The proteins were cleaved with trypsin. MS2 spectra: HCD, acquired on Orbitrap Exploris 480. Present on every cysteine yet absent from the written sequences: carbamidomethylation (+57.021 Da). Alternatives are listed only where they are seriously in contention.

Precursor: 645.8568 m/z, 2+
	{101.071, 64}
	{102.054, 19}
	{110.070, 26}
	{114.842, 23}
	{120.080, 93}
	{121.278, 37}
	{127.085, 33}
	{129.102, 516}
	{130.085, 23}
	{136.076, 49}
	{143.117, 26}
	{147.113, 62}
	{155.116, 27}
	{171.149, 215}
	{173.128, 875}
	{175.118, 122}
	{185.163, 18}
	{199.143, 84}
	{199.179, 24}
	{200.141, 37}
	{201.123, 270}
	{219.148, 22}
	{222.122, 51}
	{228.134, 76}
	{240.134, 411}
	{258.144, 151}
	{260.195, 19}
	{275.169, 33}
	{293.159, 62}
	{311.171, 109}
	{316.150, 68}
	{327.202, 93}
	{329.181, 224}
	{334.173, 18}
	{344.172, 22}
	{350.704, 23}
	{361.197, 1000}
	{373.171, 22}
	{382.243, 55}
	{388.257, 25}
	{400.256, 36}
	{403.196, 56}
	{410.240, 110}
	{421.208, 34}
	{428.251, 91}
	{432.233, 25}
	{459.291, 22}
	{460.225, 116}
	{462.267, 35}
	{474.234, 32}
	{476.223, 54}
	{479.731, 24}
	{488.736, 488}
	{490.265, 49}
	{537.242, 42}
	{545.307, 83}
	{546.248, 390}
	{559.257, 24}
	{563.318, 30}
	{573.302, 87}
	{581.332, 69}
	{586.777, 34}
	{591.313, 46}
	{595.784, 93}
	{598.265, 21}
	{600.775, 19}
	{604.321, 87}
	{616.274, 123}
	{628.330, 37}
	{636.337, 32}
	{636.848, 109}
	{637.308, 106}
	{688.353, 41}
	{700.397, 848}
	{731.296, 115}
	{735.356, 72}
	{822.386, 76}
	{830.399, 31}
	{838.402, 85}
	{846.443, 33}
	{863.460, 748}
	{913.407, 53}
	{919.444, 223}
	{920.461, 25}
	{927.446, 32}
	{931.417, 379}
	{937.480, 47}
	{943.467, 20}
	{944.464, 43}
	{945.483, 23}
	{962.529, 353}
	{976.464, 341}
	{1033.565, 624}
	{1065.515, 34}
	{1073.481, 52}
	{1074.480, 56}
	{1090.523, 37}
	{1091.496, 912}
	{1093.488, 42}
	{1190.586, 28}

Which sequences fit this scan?
EKAVYPIESVR
ID confidence: almost certain, 99%

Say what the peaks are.
102.054 a1
136.076 imm. Y
175.118 y1
240.134 b2-H2O
258.144 b2
311.171 b3-H2O
316.150 ESV internal
329.181 b3
334.173 AVY internal
350.704 y6++
400.256 a4
410.240 b4-H2O
428.251 b4
432.233 y7++
462.267 KAVY internal
490.265 y4
563.318 a5
573.302 b5-H2O
581.332 y10++
591.313 b5
636.848 precursor-H2O++
700.397 y6
863.460 y7
962.529 y8
1033.565 y9

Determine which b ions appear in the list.
b2, b3, b4 and b5.

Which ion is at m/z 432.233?
The peak at m/z 432.233 is y7++: the last 7 residues (YPIESVR), charge 2+.